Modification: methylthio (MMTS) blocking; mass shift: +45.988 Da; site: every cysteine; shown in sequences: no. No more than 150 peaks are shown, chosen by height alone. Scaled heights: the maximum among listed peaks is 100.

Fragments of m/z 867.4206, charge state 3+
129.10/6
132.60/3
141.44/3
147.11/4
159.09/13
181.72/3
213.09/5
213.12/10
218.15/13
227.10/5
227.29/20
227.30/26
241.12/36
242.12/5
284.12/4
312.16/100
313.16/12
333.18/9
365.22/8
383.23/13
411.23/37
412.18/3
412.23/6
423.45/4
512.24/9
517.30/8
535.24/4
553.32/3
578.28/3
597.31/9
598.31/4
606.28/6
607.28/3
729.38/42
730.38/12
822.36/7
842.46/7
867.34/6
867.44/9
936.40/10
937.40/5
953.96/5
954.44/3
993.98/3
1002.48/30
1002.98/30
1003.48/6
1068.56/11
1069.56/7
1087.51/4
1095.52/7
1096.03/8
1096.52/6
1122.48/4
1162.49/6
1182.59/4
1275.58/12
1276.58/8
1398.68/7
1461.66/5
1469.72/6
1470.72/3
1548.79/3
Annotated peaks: 147.11 y1, 218.15 y2, 333.18 y3, 517.30 y5, 729.38 y7, 842.46 y8, 1068.56 y10, 1398.68 y13, 1469.72 y14, 953.96 y18^2, 1002.48 y19^2, 1095.52 y20^2, 241.12 b2, 312.16 b3, 411.23 b4, 597.31 b5, 129.10 y1-18, 993.98 y19-17^2, 213.12 a2, 383.23 a4, 213.09 PD internal, 227.10 PE internal, 284.12 PDA internal, 512.24 PDALD internal, 535.24 PGWGH internal, 606.28 PGWGHA internal, 159.09 imm W, 242.12 b2 M+1, 313.16 b3 M+1, 412.23 b4 M+1, 598.31 b5 M+1, 607.28 PGWGHA internal M+1, 730.38 y7 M+1, 1002.98 y19^2 M+1, 1003.48 y19^2 M+2, 1069.56 y10 M+1, 1096.03 y20^2 M+1, 1096.52 y20^2 M+2, 1470.72 y14 M+1
Peptide call: (+26.02)-VDAVWPGWGHASENPELPDALDAK, 90%
Mods: an acetaldehyde adduct on the N-terminus; Calculated mass: 2599.2343 Da; Precursor error: +2.2 ppm; Matched intensity: 76%; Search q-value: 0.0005; Order not shown by the fragments: V1-D2, G7-H10, S12-N14, P15-E16, P18-D19, A20-L21

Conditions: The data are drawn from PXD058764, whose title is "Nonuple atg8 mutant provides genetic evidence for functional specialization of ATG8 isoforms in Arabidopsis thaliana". Taxonomy: Arabidopsis thaliana. Experimental condition: strain: Col-0; material: seedlings, 7-day-old; extract: streptavidin pull-down of biotinylated proteins, on-bead trypsin digest. Enzyme: trypsin. Tandem mass spectra were obtained on Orbitrap Exploris 480 by means of HCD fragmentation.